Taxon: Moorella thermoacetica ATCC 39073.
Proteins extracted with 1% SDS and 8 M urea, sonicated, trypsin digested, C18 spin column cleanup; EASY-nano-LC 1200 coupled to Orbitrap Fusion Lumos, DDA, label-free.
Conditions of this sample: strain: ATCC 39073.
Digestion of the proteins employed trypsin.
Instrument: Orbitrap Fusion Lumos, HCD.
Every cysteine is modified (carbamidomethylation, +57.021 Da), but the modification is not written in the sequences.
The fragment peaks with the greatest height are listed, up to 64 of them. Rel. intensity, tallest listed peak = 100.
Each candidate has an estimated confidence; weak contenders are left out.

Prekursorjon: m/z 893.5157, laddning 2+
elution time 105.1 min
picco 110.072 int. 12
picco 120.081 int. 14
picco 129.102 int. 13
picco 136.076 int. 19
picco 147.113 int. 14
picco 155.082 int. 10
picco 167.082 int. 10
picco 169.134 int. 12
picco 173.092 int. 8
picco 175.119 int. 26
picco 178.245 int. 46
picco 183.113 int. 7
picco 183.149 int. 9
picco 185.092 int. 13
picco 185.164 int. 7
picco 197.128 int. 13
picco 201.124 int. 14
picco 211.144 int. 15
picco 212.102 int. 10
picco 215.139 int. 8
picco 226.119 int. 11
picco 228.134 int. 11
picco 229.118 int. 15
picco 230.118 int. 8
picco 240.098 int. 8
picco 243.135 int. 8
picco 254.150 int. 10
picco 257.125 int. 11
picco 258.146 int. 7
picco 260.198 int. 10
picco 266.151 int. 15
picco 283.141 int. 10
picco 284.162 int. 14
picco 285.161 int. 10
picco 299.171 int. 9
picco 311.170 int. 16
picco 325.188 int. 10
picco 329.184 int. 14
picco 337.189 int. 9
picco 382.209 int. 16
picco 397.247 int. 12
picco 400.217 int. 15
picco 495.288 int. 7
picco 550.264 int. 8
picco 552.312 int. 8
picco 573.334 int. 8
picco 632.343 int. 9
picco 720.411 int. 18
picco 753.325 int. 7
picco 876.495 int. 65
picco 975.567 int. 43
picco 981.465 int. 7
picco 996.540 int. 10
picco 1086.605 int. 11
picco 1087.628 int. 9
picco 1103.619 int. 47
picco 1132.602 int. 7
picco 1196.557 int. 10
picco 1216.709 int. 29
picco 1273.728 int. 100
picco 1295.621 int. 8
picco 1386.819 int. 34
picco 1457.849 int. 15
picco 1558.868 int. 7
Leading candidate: AGVTALGLQVGVFGEIVR, probability 0.99
Modified residues: none
Calculated mass: 1785.0149 Da
Share of listed intensity explained: 58%
Bonds covered: 11 of 17
Observed mass: 1785.017 Da
Peaks accounted for:
mz,ion
120.08,F immonium
155.08,TA-H2O internal
173.09,TA internal
175.12,y1
183.11,VT-H2O internal
201.12,VT internal
215.14,EI-CO internal
228.13,b3
243.14,EI internal
258.15,GVT internal
299.17,GLQ internal
311.17,b4-H2O
329.18,b4
382.21,b5-H2O
400.22,b5
495.29,b6-H2O
552.31,y10²⁺
573.33,y5
720.41,y6
876.50,y8
975.57,y9
1086.61,y10-NH3
1103.62,y10
1216.71,y11
1273.73,y12
1386.82,y13
1457.85,y14
1558.87,y15